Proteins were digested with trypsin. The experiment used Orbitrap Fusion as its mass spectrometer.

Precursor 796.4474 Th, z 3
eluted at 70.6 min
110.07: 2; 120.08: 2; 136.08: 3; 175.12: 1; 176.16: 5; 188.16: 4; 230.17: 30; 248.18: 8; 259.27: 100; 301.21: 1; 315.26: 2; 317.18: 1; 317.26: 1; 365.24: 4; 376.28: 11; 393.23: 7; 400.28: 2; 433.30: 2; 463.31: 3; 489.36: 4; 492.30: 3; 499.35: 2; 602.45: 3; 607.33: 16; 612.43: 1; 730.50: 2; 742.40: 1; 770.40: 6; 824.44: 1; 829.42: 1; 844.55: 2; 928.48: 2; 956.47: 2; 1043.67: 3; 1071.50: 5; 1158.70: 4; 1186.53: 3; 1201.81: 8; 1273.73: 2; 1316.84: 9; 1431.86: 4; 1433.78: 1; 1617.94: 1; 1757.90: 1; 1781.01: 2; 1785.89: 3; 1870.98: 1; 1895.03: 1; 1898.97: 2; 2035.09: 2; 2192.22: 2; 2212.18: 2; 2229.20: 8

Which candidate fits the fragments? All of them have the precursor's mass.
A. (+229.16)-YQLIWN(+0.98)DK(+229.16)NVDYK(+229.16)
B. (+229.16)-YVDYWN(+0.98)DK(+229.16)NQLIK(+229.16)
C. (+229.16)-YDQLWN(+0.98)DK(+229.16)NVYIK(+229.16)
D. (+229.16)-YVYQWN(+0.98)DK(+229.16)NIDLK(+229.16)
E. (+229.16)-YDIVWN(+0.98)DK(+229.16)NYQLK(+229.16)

B, sequence (+229.16)-YVDYWN(+0.98)DK(+229.16)NQLIK(+229.16).

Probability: 99%
Labelled peaks: [(136.08, "Y immonium"), (230.17, "whole tag"), (365.24, "a1"), (376.28, "y1"), (393.23, "b1"), (489.36, "y2"), (492.30, "b2"), (602.45, "y3"), (607.33, "b3"), (730.50, "y4"), (742.40, "a4"), (770.40, "b4"), (829.42, "b9^2"), (844.55, "y5"), (928.48, "a5"), (956.47, "b5"), (1071.50, "b6"), (1186.53, "b7"), (1201.81, "y6"), (1316.84, "y7"), (1431.86, "y8"), (1617.94, "y9"), (1757.90, "a10"), (1781.01, "y10"), (1785.89, "b10"), (1870.98, "a11"), (1898.97, "b11")]